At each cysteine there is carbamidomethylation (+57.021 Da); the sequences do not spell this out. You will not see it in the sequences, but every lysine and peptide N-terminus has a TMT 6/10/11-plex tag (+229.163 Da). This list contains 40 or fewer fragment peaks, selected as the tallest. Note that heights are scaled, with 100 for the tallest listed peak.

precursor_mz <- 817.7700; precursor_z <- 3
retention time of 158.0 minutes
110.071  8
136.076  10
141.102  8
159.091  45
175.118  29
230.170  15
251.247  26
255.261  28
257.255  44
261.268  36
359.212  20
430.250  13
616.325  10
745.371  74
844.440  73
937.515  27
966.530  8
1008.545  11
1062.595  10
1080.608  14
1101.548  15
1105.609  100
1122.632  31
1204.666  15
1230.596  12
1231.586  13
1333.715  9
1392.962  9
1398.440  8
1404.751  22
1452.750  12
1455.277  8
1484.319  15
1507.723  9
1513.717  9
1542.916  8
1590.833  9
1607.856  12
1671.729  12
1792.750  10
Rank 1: EAWEVWAEVPAPQRGEIVR
Match confidence: 0.99
Mods: only the fixed ones
Chemical formula: C109[13C]4H172N29[15N]O31
Calculated mass: 2450.2909 Da
Matched intensity: 64%
Protein's organism: Mytilus galloprovincialis
Precursor neutral mass: 2450.288 Da
Assignments:
Imm-W: 159.09
y1: 175.12
cleaved tag: 230.17
b1: 359.21
b2: 430.25
b3: 616.33
b4: 745.37
b5: 844.44
y8-17: 937.52
y9-17: 1008.55
b7: 1101.55
y10-17: 1105.61
y10: 1122.63
y11-17: 1204.67
b8: 1230.60
y12-17: 1333.72
y13-17: 1404.75
y14-17: 1590.83
y14: 1607.86

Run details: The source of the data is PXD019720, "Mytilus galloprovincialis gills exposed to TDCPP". The material is from Mytilus galloprovincialis. Conditions of this sample: run type: fraction series; material: gills; mixed conditions: control, solvent control (acetone) and TDCPP 10 µg/L at 7 and 28 days; extract: high pH reversed-phase peptide fraction; fraction: fraction 4. Enzyme used for proteolysis: trypsin. Measurements were performed with LTQ Orbitrap Elite as the instrument.